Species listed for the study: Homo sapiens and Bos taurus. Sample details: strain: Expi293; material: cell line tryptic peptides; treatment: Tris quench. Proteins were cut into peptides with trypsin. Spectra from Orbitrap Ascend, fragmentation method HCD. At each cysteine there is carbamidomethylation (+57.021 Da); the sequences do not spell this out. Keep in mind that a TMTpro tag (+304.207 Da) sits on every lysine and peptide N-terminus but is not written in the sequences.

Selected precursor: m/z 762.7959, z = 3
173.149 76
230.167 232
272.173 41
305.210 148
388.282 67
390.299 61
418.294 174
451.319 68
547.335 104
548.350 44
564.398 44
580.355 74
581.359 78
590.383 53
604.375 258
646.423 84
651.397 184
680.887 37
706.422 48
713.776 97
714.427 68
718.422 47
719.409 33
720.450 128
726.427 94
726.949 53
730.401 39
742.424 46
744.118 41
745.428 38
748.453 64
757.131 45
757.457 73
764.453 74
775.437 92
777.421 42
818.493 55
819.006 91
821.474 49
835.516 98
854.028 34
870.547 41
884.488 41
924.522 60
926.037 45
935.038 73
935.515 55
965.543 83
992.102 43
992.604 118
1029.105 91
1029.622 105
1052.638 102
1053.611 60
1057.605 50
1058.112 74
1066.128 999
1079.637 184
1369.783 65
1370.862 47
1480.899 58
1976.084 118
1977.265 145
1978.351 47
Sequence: IEVEKPFAIAKE
Reliability: firm, 99%
Lower-ranked matches: none in contention
Modified residues: only the fixed ones
Molecular formula: C88[13C]21H179N17[15N]6O28
Calculated monoisotopic mass: 2285.3817 Da
Matched intensity: 31%
Backbone bonds with an ion: 7 of 11
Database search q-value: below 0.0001
Measured neutral mass: 2285.366 Da
Order taken from the database: V3-E4, P6-F7, A8-I9, K11-E12
Peak annotations: 604.38 = b5²⁺; 651.40 = y3; 1079.64 = y7; 418.29 = b1; 305.21 = whole tag; 547.34 = b2; 835.52 = y5; 726.43 = b7²⁺; 775.44 = b4; 965.54 = y6-NH3; 580.36 = y2; 935.04 = y11²⁺; 390.30 = a1; 818.49 = b9²⁺; 926.04 = y11-H2O²⁺; 757.13 = precursor-NH3³⁺; 870.55 = y10²⁺; 854.03 = b10²⁺